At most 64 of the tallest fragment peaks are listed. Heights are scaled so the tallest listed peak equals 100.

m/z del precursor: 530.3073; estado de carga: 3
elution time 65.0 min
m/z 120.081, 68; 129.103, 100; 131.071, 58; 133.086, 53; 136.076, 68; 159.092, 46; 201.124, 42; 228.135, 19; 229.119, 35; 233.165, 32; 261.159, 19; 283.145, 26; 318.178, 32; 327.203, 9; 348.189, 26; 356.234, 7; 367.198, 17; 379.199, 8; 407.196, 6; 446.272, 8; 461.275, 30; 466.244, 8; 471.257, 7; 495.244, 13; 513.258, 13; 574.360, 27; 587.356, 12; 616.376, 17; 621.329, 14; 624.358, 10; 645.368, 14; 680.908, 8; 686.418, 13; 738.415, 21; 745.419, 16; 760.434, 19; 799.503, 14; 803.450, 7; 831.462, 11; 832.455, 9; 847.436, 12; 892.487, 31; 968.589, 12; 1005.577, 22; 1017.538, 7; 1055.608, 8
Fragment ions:
120.081,imm. F
129.103,y1-H2O+
201.124,a2+
229.119,b2+
261.159,y2+
318.178,y3+
446.272,y4+
471.257,int. DINK
616.376,y6+
624.358,y11++
680.908,y12++
738.415,y13++
745.419,y7+
892.487,y8+
1005.577,y9+
First choice: IDINKLFEGLKGNK
Confidence in the match: 0.99
Calculated mass: 1587.8984 Da
Intensity explained: 41%
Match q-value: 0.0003
Protein: Nascent polypeptide-associated complex subunit beta (PF3D7_1426100, Q8ILK2)
Taxon: Plasmodium falciparum

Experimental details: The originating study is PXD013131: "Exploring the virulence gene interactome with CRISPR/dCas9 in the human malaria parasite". Source organism: Plasmodium falciparum 3D7. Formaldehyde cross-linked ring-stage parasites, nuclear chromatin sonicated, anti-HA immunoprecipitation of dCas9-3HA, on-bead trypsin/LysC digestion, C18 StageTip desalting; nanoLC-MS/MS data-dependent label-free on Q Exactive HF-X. Sample details: strain: 3D7. Digestion of the proteins employed trypsin. Run on Q Exactive HF-X, fragmented with HCD.